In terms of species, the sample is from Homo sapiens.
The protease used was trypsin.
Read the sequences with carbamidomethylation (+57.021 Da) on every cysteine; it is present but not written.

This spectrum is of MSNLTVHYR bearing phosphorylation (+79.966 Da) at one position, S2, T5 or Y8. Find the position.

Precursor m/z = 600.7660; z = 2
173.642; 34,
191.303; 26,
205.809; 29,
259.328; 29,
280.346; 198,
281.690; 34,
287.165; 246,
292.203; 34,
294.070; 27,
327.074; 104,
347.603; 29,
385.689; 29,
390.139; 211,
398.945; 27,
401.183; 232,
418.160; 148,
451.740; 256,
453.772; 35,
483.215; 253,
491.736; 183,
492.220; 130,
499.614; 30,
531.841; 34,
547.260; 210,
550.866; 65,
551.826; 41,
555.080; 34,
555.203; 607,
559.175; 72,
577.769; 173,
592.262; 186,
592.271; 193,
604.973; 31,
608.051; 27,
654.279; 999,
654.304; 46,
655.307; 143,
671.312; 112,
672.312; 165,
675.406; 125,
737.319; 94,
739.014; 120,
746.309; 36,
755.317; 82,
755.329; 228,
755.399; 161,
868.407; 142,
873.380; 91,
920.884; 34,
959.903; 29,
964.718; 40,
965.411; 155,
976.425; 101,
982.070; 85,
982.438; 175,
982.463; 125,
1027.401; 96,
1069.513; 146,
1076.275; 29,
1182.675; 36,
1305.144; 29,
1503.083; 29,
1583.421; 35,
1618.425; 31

Y8 accounts for b5 at 547.260, y3 at 555.203 and y4 at 654.279, which T5 cannot do. The signal assigned to y3 at 555.203, y4 at 654.279 and y5 at 755.329 is compatible with Y8 and not with S2. The site turns out to be Y8: MSNLTVHY(ph)R.

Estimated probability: 0.99
Peak identities:
y7-17^2	483.215
y7^2	491.736
b5	547.260
y3	555.203
precursor-17^2	592.262
y4	654.279
y5-18	737.319
y5	755.329
y6	868.407
y7-17	965.411
y7	982.463